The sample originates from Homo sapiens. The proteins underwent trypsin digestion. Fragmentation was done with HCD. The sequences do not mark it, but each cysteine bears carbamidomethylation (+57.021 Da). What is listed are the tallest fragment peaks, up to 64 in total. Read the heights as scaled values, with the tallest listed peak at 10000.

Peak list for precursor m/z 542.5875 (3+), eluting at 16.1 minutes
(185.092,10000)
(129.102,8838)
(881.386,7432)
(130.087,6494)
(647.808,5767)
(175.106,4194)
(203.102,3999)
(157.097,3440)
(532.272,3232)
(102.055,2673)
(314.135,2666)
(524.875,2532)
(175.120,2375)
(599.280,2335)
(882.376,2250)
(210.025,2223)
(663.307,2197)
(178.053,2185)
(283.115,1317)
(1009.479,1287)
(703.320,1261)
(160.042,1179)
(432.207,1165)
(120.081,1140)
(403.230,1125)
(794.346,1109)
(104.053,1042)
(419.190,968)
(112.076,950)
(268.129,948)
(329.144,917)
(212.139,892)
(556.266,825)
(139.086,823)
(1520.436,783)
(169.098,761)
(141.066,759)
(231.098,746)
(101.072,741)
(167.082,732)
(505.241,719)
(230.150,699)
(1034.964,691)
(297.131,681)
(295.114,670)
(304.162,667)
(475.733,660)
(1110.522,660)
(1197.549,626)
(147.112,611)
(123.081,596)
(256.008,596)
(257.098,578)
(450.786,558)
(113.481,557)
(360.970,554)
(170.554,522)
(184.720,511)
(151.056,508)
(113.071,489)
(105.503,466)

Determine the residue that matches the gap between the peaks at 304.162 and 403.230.
gap=99.068; residue=valine (V); residue mass=99.068

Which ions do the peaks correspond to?
imm E at 102.06, imm M at 104.05, a2 at 175.11, y1 at 175.12, b2-H2O at 185.09, b2 at 203.10, internal TK-H2O at 212.14, internal TK at 230.15, internal TE at 231.10, y2 at 304.16, b3-H2O at 314.14, y3 at 403.23, y11^3 at 432.21, y8^2 at 505.24, y4 at 532.27, y10^2 at 599.28, y11^2 at 647.81, y5 at 663.31, y12-H2O^2 at 703.32, y6 at 794.35, y7 at 881.39, y8 at 1009.48, y9 at 1110.52, y10 at 1197.55

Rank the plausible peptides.
TTEPSTKSMMEVER (secure, 99%)